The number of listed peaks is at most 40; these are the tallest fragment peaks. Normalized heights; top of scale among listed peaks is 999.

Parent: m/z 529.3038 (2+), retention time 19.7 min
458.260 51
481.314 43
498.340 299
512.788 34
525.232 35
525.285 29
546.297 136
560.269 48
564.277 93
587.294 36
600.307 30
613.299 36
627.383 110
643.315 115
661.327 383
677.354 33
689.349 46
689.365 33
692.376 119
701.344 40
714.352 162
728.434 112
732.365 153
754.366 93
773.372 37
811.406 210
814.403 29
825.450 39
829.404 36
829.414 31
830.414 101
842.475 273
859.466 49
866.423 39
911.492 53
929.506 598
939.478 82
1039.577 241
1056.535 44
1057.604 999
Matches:
1. KSNTEPIIR (99%)
Formula: C45H80N14O15; Calculated mass: 1056.5928 Da; Precursor mass error: +0.3 ppm; Cleavages seen: 5 of 8; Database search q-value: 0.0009; From protein: Phosphoglucosamine mutase (glmM, A0A3M7TDI4)
Peak assignments:
458.260 51 none
481.314 43 y(4)-NH3
498.340 299 y(4)
512.788 34 none
525.232 35 none
525.285 29 none
546.297 136 none
560.269 48 b(5)
564.277 93 none
587.294 36 none
600.307 30 none
613.299 36 none
627.383 110 y(5)
643.315 115 none
661.327 383 none
677.354 33 none
689.349 46 none
689.365 33 none
692.376 119 none
701.344 40 none
714.352 162 none
728.434 112 y(6)
732.365 153 none
754.366 93 none
773.372 37 none
811.406 210 none
814.403 29 none
825.450 39 y(7)-NH3
829.404 36 none
829.414 31 none
830.414 101 none
842.475 273 y(7)
859.466 49 none
866.423 39 none
911.492 53 y(8)-H2O
929.506 598 y(8)
939.478 82 none
1039.577 241 none
1056.535 44 none
1057.604 999 precursor

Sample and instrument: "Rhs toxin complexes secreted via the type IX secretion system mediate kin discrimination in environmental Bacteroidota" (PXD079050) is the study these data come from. The material is from Chryseobacterium nematophagum. The sample: material: culture supernatant (secreted proteins); genotype: wild type; time: overnight culture; extract: TCA precipitation. Proteolysis: trypsin. Acquisition instrument: timsTOF HT.